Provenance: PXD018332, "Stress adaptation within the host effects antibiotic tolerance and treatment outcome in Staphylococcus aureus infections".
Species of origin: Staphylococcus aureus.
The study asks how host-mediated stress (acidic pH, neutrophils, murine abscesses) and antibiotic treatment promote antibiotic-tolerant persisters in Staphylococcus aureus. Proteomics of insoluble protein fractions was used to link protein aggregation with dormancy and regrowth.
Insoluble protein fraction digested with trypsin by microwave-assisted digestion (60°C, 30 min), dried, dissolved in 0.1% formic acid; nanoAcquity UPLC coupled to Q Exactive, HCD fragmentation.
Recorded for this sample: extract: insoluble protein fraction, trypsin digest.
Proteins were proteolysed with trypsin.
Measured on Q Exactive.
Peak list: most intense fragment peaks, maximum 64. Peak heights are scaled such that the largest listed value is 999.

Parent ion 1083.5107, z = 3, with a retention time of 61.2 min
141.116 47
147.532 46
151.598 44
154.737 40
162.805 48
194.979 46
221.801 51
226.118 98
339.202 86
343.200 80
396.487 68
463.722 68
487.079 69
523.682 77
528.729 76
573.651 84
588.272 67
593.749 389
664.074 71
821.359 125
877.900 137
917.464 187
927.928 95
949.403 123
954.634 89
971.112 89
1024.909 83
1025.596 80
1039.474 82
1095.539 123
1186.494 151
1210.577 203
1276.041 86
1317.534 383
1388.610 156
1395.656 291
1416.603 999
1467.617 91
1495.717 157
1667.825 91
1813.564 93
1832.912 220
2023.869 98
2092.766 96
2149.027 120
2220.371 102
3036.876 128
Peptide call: HTTQHGYTEMMVPQLVNADTMYGTGQLPK (90%)
Mods: none
Chemical formula: C140H218N38O45S3
Calculated mass: 3247.5100 Da
Precursor error: +0.1 ppm
Matched intensity: 54%
Backbone bonds with an ion: 8 of 28
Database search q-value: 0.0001
From protein: Serine--tRNA ligase (serS, P61083)
Organism: Staphylococcus aureus
Order taken from the database: H1-M10, P13-Q14, N17-A18, T20-K29
Annotation:
* 1416.60 = b12+
* 593.75 = b10++
* 1317.53 = b11+
* 1395.66 = y13+
* 1832.91 = y17+
* 1210.58 = y11+
* 1388.61 = a12+
* 1186.49 = b10+
* 877.90 = b15++
* 821.36 = b14++
* 1095.54 = y10+
* 226.12 = internal-PQ
* 339.20 = internal-PQL